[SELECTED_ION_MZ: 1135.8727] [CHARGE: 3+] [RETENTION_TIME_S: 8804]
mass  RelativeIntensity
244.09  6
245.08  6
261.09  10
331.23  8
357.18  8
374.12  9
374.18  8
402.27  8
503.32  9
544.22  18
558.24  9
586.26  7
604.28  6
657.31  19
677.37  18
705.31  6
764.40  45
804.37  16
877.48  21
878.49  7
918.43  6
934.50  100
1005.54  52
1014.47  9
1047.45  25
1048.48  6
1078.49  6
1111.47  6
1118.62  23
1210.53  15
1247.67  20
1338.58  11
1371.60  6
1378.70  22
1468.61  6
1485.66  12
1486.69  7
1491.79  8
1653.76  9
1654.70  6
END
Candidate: AVDEELFNEYQFSVDQLMELAGLSCATAIAK, probability 0.99
Modified residues: none; Chemical formula: C150H233N35O51S2; Error: -5.7 ppm; Share of listed intensity explained: 86%; Protein: NAD(P)H-hydrate epimerase (Naxe, A0A8C2MZF4); Taxon: Cricetulus griseus; Order not fixed by the main ion series: A1-E5, N8-E9, S13-Q16, C25-A26, I29-K31
Explained peaks: 331.23 y_3+, 402.27 y_4+, 503.32 y_5+, 677.37 y_7+, 764.40 y_8+, 877.48 y_9+, 934.50 y_10+, 1005.54 y_11+, 1118.62 y_12+, 1247.67 y_13+, 1378.70 y_14+, 1491.79 y_15+, 544.22 b_5+, 657.31 b_6+, 804.37 b_7+, 1047.45 b_9+, 1210.53 b_10+, 1338.58 b_11+, 1485.66 b_12+, 1468.61 b_12-NH3+, 1653.76 b_14-H2O+, 244.09 internal NE, 245.08 internal DE, 261.09 internal ME, 357.18 internal DQL, 374.12 internal DEE, 374.18 internal LME

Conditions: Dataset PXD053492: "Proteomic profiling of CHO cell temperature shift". Source organism: Cricetulus griseus. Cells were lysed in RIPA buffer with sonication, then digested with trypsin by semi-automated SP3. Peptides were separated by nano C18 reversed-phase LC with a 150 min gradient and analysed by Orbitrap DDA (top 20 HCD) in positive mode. Conditions of this sample: strain: CHO-K1 (monoclonal antibody producing); material: cells; medium: SFM-II; treatment: 37 °C (no shift). Proteolytic enzyme: trypsin. Recorded with HCD fragmentation (instrument: Orbitrap Eclipse).